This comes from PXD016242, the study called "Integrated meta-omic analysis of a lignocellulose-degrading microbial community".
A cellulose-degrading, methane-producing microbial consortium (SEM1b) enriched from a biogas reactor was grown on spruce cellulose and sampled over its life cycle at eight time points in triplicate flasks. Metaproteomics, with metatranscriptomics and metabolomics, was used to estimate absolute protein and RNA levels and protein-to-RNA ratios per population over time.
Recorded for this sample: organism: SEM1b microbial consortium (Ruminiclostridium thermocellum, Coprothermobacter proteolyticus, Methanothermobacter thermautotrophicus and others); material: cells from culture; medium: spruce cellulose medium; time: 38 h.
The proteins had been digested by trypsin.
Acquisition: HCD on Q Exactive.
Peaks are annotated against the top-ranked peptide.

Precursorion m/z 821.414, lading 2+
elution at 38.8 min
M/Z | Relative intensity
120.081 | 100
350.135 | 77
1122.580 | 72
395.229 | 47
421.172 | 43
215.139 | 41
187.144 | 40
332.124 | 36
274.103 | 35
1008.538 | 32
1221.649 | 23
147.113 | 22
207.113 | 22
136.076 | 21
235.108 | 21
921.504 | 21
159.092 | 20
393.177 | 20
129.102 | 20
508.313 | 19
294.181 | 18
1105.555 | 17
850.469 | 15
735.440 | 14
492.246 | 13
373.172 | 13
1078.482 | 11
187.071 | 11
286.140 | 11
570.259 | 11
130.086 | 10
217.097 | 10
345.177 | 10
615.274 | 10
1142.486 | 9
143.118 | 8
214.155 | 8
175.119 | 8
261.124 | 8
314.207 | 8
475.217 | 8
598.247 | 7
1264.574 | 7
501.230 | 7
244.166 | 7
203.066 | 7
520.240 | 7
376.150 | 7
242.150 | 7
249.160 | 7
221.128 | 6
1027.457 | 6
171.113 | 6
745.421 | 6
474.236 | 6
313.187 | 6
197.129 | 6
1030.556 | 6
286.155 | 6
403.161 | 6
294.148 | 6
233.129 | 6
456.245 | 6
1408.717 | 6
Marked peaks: 147.113 -> y(1), 294.181 -> y(2), 395.229 -> y(3), 508.313 -> y(4), 735.440 -> y(6), 850.469 -> y(7), 921.504 -> y(8), 1008.538 -> y(9), 1122.580 -> y(10), 1221.649 -> y(11), 235.108 -> b(2), 350.135 -> b(3), 421.172 -> b(4), 520.240 -> b(5), 129.102 -> y(1)-H2O, 130.086 -> y(1)-NH3, 1105.555 -> y(10)-NH3, 217.097 -> b(2)-H2O, 332.124 -> b(3)-H2O, 403.161 -> b(4)-H2O, 207.113 -> a(2), 393.177 -> a(4), 492.246 -> a(5), 143.118 -> internal AV-CO, 171.113 -> internal AV, 187.071 -> internal DA, 187.144 -> internal IT-CO, 197.129 -> internal IT-H2O, 203.066 -> internal SD, 215.139 -> internal IT, 274.103 -> internal SDA, 286.140 -> internal DAV, 373.172 -> internal SDAV, 456.245 -> internal DNLI, 120.081 -> immonium F
Proposed peptides:
#1 FSDAVNSADNLITFK, 0.99
Modifications: none
Chemical formula: C73H112N18O25
Calculated monoisotopic mass: 1640.8046 Da
Cleavages seen: 12 of 14
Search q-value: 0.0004
From protein: Glutamine synthetase GlnA (glnA1, L7VT87)
Residues: 74-88
Observed mass: 1640.813 Da